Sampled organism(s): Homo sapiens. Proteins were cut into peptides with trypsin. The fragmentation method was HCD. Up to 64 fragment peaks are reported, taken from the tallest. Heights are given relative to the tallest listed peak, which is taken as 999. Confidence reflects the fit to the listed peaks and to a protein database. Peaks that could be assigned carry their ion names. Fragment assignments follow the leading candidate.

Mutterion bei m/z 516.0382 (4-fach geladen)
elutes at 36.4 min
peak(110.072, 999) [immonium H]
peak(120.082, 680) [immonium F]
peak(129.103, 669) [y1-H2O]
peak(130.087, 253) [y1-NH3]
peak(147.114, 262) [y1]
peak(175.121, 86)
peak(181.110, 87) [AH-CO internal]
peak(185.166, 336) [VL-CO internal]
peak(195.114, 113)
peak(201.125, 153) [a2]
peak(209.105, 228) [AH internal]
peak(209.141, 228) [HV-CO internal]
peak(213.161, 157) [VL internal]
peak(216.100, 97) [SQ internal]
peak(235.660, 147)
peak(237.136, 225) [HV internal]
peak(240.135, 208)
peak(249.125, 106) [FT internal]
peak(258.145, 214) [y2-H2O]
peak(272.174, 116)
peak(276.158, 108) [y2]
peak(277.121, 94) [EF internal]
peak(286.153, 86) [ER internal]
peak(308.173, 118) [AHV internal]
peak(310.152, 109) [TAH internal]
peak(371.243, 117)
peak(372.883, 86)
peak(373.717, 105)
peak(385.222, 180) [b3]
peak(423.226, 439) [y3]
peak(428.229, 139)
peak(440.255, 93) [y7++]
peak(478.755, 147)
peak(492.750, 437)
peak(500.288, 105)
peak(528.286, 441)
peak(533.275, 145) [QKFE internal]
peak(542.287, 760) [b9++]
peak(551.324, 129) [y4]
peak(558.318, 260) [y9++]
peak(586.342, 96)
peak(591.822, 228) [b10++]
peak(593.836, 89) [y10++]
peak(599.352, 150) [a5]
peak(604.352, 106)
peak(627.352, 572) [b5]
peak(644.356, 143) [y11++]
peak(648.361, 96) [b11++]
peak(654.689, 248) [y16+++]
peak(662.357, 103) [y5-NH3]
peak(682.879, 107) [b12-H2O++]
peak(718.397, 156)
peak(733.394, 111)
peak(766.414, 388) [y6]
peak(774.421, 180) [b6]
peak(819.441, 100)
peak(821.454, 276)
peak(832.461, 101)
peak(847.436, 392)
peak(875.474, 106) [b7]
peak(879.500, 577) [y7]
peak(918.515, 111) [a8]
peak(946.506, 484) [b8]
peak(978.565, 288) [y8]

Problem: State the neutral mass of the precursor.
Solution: A neutral mass of 2060.124 Da follows from (m/z − 1.00728) × 4.

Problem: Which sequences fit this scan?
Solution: VERLEFTAHVLSQKFEK
Estimated probability: 99%
Runners-up: none in contention

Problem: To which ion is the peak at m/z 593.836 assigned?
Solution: Ion: y10++. m/z: 593.836. Corresponds to the last 10 residues (AHVLSQKFEK), charge 2+.

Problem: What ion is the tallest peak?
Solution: m/z 110.072 is due to immonium H, that is, the immonium ion of histidine.